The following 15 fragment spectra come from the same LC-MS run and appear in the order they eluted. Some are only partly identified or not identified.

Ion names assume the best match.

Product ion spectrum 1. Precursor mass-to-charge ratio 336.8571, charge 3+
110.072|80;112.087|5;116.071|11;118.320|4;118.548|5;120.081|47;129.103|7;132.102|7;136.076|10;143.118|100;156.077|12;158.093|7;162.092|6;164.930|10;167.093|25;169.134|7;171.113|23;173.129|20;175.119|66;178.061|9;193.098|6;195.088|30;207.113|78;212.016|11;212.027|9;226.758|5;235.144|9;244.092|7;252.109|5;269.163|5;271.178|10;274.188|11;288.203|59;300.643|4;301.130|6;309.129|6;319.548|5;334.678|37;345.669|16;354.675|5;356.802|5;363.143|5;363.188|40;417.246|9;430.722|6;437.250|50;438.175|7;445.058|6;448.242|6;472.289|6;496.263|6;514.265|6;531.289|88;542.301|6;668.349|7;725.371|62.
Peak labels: a2 143.118, y4 531.289, imm H 110.072, y1 175.119, y6 725.371, y2 288.203, y6(2+) 363.188, y5(2+) 334.678, GH internal 195.088, GH-CO internal 167.093, b2 171.113, y2-NH3 271.178, y3 417.246, y1-NH3 158.093, GHNQ[+0.9840] internal 438.175, y5 668.349, NQ[+0.9840] internal 244.092, y4-NH3 514.265, y8(2+) 448.242, GHN internal 309.129, HN internal 252.109, y6-NH3(2+) 354.675, imm R-NH3 112.087
Possible sequences: {"LGLGHNQ[+0.9840]IR": 0.95}
Mods: deamidation on Q7
Chemical formula: C43H73N15O13
Calculated mass: 1007.5512 Da
Matched intensity: 63%
Bonds covered: 8 of 8
Organism: Homo sapiens

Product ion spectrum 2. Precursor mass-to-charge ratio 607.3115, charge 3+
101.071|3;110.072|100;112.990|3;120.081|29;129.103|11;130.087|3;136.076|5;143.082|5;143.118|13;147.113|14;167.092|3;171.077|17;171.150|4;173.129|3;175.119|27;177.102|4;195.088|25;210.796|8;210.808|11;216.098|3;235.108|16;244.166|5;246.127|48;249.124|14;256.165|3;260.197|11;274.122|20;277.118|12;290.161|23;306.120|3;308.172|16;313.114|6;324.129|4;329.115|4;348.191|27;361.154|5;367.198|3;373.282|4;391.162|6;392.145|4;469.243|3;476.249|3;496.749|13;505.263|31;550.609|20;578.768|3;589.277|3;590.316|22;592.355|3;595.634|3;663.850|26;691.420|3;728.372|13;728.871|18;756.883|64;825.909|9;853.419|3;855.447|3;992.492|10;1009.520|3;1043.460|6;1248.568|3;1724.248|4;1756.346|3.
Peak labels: imm H 110.072, y15(2+) 756.883, y10(2+) 505.263, imm F 120.081, y1 175.119, y13(2+) 663.850, HG internal 195.088, b3-H2O 290.161, y12(2+) 590.316, y16(3+) 550.609, y14(2+) iso1 728.871, P[+15.9949]G internal 171.077, b3 308.172, EF-CO internal 249.124, y10-NH3(2+) 496.749, y14(2+) 728.372, a2 143.118, EF internal 277.118, y10-NH3 992.492, GEFG internal 391.162, P[+15.9949]G-CO internal 143.082, HGE internal 324.129, HG-CO internal 167.092, y10 1009.520, HGE-H2O internal 306.120
Possible sequences: {"GLHGEFGLP[+15.9949]GPAGPRGER": 0.20, "GLHGEFGLPGP[+15.9949]AGPRGER": 0.10, "GLHGEFGLPGPAGP[+15.9949]RGER": 0.10, "something unlisted": 0.60}

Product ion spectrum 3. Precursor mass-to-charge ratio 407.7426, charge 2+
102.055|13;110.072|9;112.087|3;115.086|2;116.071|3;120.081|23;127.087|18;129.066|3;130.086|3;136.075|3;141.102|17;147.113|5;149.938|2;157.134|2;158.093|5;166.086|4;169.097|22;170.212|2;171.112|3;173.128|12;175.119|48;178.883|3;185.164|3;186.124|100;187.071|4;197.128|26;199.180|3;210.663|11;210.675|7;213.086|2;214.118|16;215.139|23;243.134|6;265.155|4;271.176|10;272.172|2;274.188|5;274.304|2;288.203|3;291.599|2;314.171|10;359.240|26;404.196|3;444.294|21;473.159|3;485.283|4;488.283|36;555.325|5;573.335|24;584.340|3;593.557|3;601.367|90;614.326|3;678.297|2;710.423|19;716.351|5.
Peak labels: a2 186.124, y5 601.367, y1 175.119, y4 488.283, y3 359.240, IE-CO internal 215.139, b2 214.118, imm E 102.055, y2-NH3 271.176, IEA internal 314.171, IE internal 243.134, y1-NH3 158.093, y2 288.203, y5-NH3 584.340, imm R-NH3 112.087
Possible sequences: {"NVIEALR": 0.99}
Mods: none
Chemical formula: C35H63N11O11
Calculated mass: 813.4709 Da
Matched intensity: 57%
Bonds covered: 5 of 6
Organism: Homo sapiens

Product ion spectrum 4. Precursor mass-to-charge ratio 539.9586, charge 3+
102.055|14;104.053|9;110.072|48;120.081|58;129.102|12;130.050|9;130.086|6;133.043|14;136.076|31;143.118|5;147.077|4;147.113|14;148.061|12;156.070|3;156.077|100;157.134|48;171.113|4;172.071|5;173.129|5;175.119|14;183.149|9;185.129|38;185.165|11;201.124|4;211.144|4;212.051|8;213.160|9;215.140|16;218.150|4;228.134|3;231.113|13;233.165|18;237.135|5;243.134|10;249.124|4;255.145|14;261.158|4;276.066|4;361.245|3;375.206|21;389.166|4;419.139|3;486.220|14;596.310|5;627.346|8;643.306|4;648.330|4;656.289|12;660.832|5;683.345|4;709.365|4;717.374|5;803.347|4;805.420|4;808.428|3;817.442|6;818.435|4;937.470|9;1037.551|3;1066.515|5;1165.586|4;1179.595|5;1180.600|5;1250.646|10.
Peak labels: y1 156.077, a2 157.134, imm H 110.072, b2 185.129, y2 255.145, imm E 102.055, y10(2+) 596.310, y11(2+) 660.832, y12(2+) 717.374, y2-H2O 237.135, y7 805.420
Possible sequences: {"IALETERPPQVEVH": 0.90}
Mods: none
Chemical formula: C71H116N20O23
Calculated mass: 1616.8522 Da
Matched intensity: 38%
Bonds covered: 6 of 13
Organism: Homo sapiens

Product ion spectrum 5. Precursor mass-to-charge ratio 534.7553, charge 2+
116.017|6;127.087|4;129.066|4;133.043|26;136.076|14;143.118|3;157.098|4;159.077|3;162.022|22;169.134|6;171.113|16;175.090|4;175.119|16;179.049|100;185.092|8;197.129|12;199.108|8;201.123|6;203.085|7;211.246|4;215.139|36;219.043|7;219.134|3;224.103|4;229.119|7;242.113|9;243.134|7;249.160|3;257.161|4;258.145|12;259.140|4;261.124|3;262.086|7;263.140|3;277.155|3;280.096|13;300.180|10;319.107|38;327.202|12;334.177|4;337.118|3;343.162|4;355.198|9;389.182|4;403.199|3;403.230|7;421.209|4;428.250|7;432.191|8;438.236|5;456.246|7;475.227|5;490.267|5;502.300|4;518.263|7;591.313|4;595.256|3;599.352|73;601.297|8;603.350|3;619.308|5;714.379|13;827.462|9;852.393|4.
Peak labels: y1 179.049, y3-H2O 319.107, imm C(cam) 133.043, a2 171.113, imm Y 136.076, b7-H2O 714.379, y2 280.096, a3 258.145, PSGL internal 355.198, PSG internal 242.113, b2 199.108, b6-H2O 601.297, y4-H2O 432.191, PSGLY internal 518.263, b5 456.246, y2-H2O 262.086, a5 428.250, b6 619.308, b5-H2O 438.236, PSG-H2O internal 224.103, GLY internal 334.177, SGLY internal 421.209, a6 591.313, b4 343.162, y8-H2O 852.393, y5-H2O 595.256, y3 337.118
Possible sequences: {"TPSGLYLGTC[+57.0215]": 0.99}
Mods: carbamidomethylation on C10
Chemical formula: C46H73N11O16S
Calculated mass: 1067.4957 Da
Matched intensity: 51%
Bonds covered: 7 of 9
Organism: Homo sapiens

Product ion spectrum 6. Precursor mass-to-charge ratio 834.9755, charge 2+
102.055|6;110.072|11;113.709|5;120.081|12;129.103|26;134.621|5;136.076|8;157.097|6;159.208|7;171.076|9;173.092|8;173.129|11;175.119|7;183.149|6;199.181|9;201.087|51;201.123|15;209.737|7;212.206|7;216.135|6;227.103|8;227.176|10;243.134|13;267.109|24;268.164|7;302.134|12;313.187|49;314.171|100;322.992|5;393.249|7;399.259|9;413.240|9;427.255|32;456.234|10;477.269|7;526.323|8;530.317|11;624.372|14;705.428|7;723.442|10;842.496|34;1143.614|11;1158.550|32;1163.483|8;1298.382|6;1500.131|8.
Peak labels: b3 314.171, b2 201.087, PSK internal 313.187, y8 842.496, b4 427.255, y2-H2O 201.123, PSKPIT internal 624.372, EL internal 243.134, TEA internal 302.134, y11 1143.614, y5 530.317, LL internal 227.176, y8-NH3(2+) 413.240, a4 399.259, LL-CO internal 199.181, a2 173.092, b5 526.323, y1-H2O 102.055, SK internal 216.135
Possible sequences: {"AELLVTEAPSKPITVT": 0.90}
Mods: none
Chemical formula: C75H129N17O25
Calculated mass: 1667.9346 Da
Matched intensity: 60%
Bonds covered: 6 of 15
Organism: Homo sapiens

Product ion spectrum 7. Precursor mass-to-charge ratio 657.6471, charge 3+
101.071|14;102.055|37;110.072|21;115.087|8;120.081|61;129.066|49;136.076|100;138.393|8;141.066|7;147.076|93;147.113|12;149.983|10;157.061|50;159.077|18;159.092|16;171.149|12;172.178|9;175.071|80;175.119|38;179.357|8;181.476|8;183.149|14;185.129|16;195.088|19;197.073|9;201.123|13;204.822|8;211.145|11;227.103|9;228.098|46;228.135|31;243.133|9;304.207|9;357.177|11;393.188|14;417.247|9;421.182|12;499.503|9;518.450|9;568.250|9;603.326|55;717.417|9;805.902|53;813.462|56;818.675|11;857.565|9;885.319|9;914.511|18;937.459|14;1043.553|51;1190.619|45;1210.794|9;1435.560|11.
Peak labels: a2 147.076, b2 175.071, imm F 120.081, y6 813.462, y4 603.326, y13(2+) 805.902, y8 1043.553, b2-H2O 157.061, b3-H2O 228.098, y9 1190.619, y1 175.119, imm E 102.055, imm H 110.072, GH internal 195.088, SA internal 159.077, y7 914.511, imm W 159.092, PI-CO internal 183.149, PEGH internal 421.182, PI internal 211.145, y3 417.247, PE internal 227.103, PEGHF internal 568.250, IE internal 243.133, SA-H2O internal 141.066
Possible sequences: {"SSADPEGHFETPIWIER": 0.99}
Mods: none
Chemical formula: C88H127N23O29
Calculated mass: 1969.9170 Da
Matched intensity: 66%
Bonds covered: 9 of 16
Organism: Homo sapiens

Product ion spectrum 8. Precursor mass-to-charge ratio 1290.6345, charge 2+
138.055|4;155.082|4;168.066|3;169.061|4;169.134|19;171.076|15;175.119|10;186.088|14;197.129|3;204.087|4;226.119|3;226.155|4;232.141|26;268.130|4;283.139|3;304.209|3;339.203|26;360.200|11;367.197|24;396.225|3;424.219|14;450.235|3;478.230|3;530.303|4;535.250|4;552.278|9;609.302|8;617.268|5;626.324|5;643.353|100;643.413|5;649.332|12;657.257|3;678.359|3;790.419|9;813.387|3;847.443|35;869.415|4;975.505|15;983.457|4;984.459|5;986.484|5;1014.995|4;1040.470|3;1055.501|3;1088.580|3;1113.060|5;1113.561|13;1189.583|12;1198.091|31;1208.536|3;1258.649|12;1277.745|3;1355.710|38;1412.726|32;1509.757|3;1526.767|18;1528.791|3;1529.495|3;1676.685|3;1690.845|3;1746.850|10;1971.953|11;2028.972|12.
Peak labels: y6 643.353, y13 1355.710, y8 847.443, y14 1412.726, y24(2+) 1198.091, y2 232.141, P[+15.9949]GPV internal 367.197, PV-CO internal 169.134, y15 1526.767, P[+15.9949]G internal 171.076, y9 975.505, P[+15.9949]GPVG internal 424.219, b2 186.088, y12 1258.649, y20 2028.972, y24-NH3(2+) 1189.583, y19 1971.953, y3 360.200, y17 1746.850, y1 175.119, y7 790.419, b6 552.278, b7 609.302, y19(2+) 986.484, PQGYNG internal 617.268, y6-NH3 626.324, y22(2+) 1113.060, y5 530.303, b2-NH3 169.061, y20(2+) 1014.995, b6-NH3 535.250, P[+15.9949]GP internal 268.130, GP internal 155.082, PQ internal 226.119, y13(2+) 678.359, y15-NH3 1509.757, y10 1088.580, GPQ internal 283.139, PV internal 197.129, b13-NH3 1208.536
Possible sequences: {"GQP[+15.9949]GPVGPQGYNGPP[+15.9949]GLQGFP[+15.9949]GLQGR": 0.70, "something unlisted": 0.30}

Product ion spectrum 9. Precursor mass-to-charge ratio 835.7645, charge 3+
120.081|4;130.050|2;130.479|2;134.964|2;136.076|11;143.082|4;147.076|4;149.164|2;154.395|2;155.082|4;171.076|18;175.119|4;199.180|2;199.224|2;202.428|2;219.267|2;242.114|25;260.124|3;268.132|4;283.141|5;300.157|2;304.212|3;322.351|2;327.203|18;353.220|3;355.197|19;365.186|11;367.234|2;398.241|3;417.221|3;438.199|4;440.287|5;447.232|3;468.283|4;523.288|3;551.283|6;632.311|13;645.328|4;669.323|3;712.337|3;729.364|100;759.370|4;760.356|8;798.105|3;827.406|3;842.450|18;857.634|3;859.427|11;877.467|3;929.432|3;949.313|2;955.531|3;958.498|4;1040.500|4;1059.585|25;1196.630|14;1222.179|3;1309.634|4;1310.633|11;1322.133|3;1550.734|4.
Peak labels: y7 729.364, P[+15.9949]GA internal 242.114, LP[+15.9949]GA internal 355.197, y8 842.450, P[+15.9949]G internal 171.076, y12 1196.630, y6 632.311, y7(2+) 365.186, P[+15.9949]GPP[+15.9949]GL internal 551.283, PGQ internal 283.141, b8 759.370, P[+15.9949]GAII internal 468.283, y1 175.119, P[+15.9949]GPP[+15.9949]G internal 438.199, imm F 120.081, b14 1309.634, P[+15.9949]G-CO internal 143.082, b2 155.082, b17 1550.734, y7-NH3 712.337, y9 955.531, y4 447.232, b10 929.432, GIE internal 300.157
Possible sequences: {"GPTGIEGFP[+15.9949]GPP[+15.9949]GLP[+15.9949]GAIIPGQTGNR": 0.35, "something unlisted": 0.65}

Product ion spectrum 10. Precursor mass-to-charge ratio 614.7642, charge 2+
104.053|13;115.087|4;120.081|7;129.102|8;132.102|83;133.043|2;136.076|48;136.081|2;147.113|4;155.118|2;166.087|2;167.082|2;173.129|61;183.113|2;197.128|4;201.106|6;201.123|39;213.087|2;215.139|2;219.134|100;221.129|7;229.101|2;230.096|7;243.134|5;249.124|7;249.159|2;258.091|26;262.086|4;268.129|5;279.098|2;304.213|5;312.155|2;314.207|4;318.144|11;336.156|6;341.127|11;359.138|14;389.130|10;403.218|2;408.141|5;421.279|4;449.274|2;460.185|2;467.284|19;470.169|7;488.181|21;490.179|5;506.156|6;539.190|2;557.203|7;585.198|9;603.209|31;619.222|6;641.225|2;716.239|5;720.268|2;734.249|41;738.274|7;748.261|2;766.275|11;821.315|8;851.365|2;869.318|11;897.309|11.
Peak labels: y2 219.134, y1 132.102, imm Y 136.076, b6 734.249, y2-H2O 201.123, PC[+57.0215]TED internal 603.209, PC[+57.0215] internal 258.091, PC[+57.0215]TE internal 488.181, PC[+57.0215]T internal 359.138, imm M 104.053, PC[+57.0215]T-H2O internal 341.127, PC[+57.0215]TEDY internal 766.275, b7 897.309, a7 869.318, b3 389.130, PC[+57.0215]-CO internal 230.096, C[+57.0215]TED internal 506.156, b5 619.222, a2 201.106, b4 490.179, b6-H2O 716.239, EDY internal 408.141, y3-H2O 314.207, C[+57.0215]T internal 262.086, imm C(cam) 133.043, DY internal 279.098, b2 229.101
Possible sequences: {"MPC[+57.0215]TEDYLSL": 0.99}
Mods: carbamidomethylation on C3
Chemical formula: C52H81N11O19S2
Calculated mass: 1227.5152 Da
Matched intensity: 69%
Bonds covered: 8 of 9
Organism: Bos taurus

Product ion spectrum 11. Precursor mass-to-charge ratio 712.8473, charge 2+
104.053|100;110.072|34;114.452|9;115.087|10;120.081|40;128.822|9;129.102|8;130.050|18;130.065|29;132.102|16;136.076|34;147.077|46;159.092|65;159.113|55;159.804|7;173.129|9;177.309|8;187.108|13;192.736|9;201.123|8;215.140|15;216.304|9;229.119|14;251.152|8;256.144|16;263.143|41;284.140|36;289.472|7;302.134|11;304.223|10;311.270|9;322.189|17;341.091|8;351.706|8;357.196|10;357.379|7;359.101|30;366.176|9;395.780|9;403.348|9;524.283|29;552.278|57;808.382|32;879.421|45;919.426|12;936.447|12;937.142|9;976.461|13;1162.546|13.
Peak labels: imm M 104.053, imm W 159.092, b5 552.278, a2 159.113, b8 879.421, y2 263.143, PW internal 284.140, imm H 110.072, a5 524.283, y1 132.102, PW-CO internal 256.144, DL internal 229.119, b10 1162.546, b2 187.108, b9 976.461, b3 302.134, DLH internal 366.176, DL-CO internal 201.123, LH internal 251.152
Possible sequences: {"SVDLHPTEPWML": 0.99}
Mods: none
Chemical formula: C65H97N15O19S
Calculated mass: 1423.6806 Da
Matched intensity: 56%
Bonds covered: 7 of 11
Organism: Homo sapiens

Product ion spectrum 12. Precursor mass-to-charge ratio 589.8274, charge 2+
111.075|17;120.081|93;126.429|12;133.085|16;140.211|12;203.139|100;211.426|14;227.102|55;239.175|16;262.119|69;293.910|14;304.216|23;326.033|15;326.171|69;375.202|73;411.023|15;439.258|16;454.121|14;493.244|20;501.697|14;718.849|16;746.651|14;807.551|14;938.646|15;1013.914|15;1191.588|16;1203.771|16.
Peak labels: y2 203.139, imm F 120.081, b3 375.202, PEV internal 326.171, b2 262.119, PE internal 227.102, PEVI internal 439.258
Possible sequences: {"FNLYPEVILA": 0.45, "something unlisted": 0.55}

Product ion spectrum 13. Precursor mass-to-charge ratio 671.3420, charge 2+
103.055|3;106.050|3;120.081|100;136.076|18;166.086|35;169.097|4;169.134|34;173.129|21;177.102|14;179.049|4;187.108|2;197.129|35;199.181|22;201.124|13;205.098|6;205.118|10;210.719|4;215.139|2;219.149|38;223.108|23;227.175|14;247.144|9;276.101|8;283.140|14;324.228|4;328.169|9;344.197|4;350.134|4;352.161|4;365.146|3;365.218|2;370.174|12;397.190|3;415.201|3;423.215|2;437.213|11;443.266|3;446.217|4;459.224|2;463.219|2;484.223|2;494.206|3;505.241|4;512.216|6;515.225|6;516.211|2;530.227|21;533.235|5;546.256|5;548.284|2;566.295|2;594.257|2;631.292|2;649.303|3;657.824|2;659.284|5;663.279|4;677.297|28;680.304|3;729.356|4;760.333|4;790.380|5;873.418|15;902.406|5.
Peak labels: imm F 120.081, a2 219.149, PVMSDF internal 677.297, PVMSD internal 530.227, y2 205.118, b2 247.144, PVM internal 328.169, b3 344.197, SDF internal 350.134, y1 106.050, PVMS internal 415.201, b4 443.266, y2-H2O 187.108, SDFI internal 463.219
Possible sequences: {"FVPVMSDFITVS": 0.55, "something unlisted": 0.45}

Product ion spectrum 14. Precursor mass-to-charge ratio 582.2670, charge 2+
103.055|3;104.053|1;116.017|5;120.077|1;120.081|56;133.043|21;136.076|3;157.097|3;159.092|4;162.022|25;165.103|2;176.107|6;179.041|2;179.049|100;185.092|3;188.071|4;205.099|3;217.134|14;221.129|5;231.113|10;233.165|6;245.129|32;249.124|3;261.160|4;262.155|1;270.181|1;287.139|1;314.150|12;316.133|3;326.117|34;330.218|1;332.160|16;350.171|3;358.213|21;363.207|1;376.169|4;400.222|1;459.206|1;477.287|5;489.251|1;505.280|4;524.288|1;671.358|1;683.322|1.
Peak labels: y1 179.049, imm F 120.081, y2 326.117, PF internal 245.129, imm C(cam) 133.043, PFL internal 358.213, b3-H2O 332.160, PF-CO internal 217.134, b2-H2O 231.113, FL-CO internal 233.165, a2 221.129, PFLF internal 505.280, MPF internal 376.169, FL internal 261.160, b3 350.171, b2 249.124, y5 683.322, imm M 104.053, MPFL internal 489.251
Possible sequences: {"FTTMPFLFC[+57.0215]": 0.99}
Mods: carbamidomethylation on C9
Chemical formula: C56H78N10O13S2
Calculated mass: 1162.5191 Da
Matched intensity: 78%
Bonds covered: 5 of 8
Organism: Homo sapiens

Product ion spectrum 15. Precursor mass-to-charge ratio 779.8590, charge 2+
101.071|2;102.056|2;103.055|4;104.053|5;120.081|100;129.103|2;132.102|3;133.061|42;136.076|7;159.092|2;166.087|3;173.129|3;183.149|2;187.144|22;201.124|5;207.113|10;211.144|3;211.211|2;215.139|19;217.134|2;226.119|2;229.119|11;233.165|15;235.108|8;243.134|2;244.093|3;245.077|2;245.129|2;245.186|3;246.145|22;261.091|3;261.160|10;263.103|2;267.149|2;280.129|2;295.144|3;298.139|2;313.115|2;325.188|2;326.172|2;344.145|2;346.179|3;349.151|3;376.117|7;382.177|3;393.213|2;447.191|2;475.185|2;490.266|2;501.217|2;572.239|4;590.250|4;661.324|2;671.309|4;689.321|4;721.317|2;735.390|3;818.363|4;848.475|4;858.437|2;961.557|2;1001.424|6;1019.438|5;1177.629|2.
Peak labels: imm F 120.081, y1 133.061, y2 246.145, a2 187.144, b2 215.139, FL-CO internal 233.165, y2-NH3 229.119, SF-CO internal 207.113, FL internal 261.160, SF internal 235.108, MED internal 376.117, b9-H2O 1001.424, b9 1019.438, imm M 104.053, b5 590.250, b6 689.321, b5-H2O 572.239, b6-H2O 671.309, b7 818.363, FF internal 295.144, ME internal 261.091, SFF internal 382.177, EN internal 244.093, b3 346.179, NSF internal 349.151, y3 393.213, FF-CO internal 267.149, ED internal 245.077, EDV internal 344.145, MEDV internal 475.185, a6 661.324, imm E 102.056
Possible sequences: {"TLMEDVENSFFLN": 0.99}
Mods: none
Chemical formula: C69H103N15O24S
Calculated mass: 1557.7021 Da
Matched intensity: 80%
Bonds covered: 9 of 12
Organism: Homo sapiens

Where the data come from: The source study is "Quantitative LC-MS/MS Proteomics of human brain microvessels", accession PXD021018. The sample derives from Homo sapiens. The enzyme used for digestion was trypsin. The measurements used Q Exactive HF as the mass spectrometer and HCD for fragmentation.